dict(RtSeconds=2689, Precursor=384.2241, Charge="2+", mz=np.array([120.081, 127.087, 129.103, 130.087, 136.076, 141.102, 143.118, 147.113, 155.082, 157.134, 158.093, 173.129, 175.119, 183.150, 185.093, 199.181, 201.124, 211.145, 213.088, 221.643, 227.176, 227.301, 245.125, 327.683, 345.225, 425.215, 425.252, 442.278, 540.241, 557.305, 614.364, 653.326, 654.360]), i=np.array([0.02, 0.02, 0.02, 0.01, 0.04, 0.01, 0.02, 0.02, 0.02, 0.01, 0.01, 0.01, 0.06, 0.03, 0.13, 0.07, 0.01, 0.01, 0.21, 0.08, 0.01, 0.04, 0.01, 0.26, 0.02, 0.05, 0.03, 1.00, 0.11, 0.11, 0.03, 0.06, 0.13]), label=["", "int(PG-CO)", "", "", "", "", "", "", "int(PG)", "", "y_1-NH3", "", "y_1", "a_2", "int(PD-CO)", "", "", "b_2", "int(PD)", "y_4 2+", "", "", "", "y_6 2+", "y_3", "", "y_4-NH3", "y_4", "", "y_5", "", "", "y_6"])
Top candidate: IPDPGIR
Assignment confidence: almost certain
Modifications: none
Formula: C34H58N10O10
Theoretical neutral mass: 766.4337 Da
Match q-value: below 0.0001
Precursor neutral mass: 766.434 Da

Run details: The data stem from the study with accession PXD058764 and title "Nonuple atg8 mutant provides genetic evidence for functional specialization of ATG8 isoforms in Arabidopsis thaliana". Species sampled: Arabidopsis thaliana. Sample conditions: strain: Col-0; material: seedlings, 7-day-old; extract: streptavidin pull-down of biotinylated proteins, on-bead trypsin digest. Cleaved with trypsin. The spectra come from Orbitrap Exploris 480, and fragmentation was by HCD.